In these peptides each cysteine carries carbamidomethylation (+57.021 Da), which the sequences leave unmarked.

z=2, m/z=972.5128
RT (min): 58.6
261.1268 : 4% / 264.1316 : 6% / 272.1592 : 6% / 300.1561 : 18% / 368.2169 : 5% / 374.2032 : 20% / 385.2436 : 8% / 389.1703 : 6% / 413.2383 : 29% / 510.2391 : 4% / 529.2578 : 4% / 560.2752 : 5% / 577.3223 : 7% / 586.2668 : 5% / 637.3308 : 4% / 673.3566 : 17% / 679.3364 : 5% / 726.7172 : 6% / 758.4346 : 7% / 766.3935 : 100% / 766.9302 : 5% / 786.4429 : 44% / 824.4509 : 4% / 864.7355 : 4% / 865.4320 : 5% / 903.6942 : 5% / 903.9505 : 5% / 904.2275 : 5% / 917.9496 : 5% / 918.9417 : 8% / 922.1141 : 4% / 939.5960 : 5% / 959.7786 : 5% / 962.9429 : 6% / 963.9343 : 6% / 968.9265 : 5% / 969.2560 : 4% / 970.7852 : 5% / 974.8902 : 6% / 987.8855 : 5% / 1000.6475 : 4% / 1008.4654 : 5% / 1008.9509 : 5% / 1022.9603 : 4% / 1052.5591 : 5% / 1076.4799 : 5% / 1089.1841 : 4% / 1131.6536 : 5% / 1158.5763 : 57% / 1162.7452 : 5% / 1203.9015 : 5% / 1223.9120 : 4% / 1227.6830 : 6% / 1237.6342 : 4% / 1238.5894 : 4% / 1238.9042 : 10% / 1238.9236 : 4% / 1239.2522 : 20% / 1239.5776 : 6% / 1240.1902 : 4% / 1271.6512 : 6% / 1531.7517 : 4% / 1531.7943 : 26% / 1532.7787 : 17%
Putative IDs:
1) ADLIPYLPCPQVISTEK	fairly high, 90%
PTMs: only the fixed ones
Molecular formula: C88H142N20O27S
Calculated monoisotopic mass: 1943.0074 Da
Error: +1.9 ppm
Matched intensity: 51%
Protein's organism: Candidatus Lokiarchaeum
Precursor neutral mass: 1943.011 Da
Order taken from the database: A1-L3, P5-Y6, P8-V12, I13-K17
Peak assignments:
a3 272.1592
b3 300.1561
a4 385.2436
b4 413.2383
y5 577.3223
b6 673.3566
y13^2 766.3935
b7 786.4429
y10 1158.5763
y11 1271.6512
y13 1531.7943

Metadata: Material from Candidatus Lokiarchaeum ossiferum was analysed. Sample conditions: material: formaldehyde-crosslinked cell lysate; treatment: IgG beads (control); extract: immunoprecipitation, on-bead digest. Digestion protease: trypsin. Measurements were performed with timsTOF HT as the instrument.